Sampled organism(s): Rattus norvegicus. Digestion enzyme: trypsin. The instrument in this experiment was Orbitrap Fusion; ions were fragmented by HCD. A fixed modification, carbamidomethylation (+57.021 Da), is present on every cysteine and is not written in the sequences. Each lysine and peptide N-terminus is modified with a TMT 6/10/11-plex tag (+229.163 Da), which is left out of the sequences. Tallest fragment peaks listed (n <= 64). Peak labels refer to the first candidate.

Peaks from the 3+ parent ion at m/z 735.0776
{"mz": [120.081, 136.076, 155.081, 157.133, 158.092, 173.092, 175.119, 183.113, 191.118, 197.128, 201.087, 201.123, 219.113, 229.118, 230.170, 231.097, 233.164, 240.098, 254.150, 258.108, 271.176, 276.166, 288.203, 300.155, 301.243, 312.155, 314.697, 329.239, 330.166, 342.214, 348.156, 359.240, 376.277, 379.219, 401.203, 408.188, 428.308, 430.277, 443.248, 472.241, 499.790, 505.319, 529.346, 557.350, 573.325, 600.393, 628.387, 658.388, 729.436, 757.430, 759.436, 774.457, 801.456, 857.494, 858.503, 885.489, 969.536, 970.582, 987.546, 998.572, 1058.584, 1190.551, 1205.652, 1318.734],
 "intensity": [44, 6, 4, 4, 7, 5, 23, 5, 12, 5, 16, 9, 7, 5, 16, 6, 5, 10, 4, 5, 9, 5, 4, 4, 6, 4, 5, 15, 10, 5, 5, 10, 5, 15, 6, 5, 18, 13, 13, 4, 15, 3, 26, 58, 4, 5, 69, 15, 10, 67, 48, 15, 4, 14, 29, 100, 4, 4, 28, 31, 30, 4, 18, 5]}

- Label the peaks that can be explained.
  175.119: y1
288.203: y2
359.240: y3
430.277: y4
529.346: y5
658.388: y6
759.436: y7
858.503: y8
987.546: y9
1058.584: y10
1205.652: y11
1318.734: y12
329.239: b1
428.308: b2
557.350: b3
628.387: b4
757.430: b5
885.489: b6
998.572: b7
158.092: y1-NH3
271.176: y2-NH3
342.214: y3-NH3
969.536: y9-H2O
301.243: a1
600.393: a4
729.436: a5
857.494: a6
970.582: a7
173.092: int. EA-CO
183.113: int. VT-H2O
191.118: int. FA-CO
201.087: int. EA
201.123: int. VT
219.113: int. FA
229.118: int. VE
231.097: int. TE
240.098: int. EQ-H2O
258.108: int. EQ
300.155: int. VEA
312.155: int. EVT-H2O
330.166: int. EVT
348.156: int. FAE
401.203: int. AEVT
120.081: immonium F
230.170: whole tag

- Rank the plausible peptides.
  - VVEAEQLFAEVTEVAALR, firm

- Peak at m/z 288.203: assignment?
  m/z 288.203 corresponds to y2, i.e. the last 2 residues (LR), charge 1+.

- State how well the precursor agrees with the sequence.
  Calc. m/z 735.0772, error +0.5 ppm.

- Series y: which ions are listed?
  y1, y2, y3, y4, y5, y6, y7, y8, y9, y10, y11 and y12.

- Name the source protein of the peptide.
  Spectrin, beta, non-erythrocytic 4 (Sptbn4, A0A0G2K677), residues 900 to 917.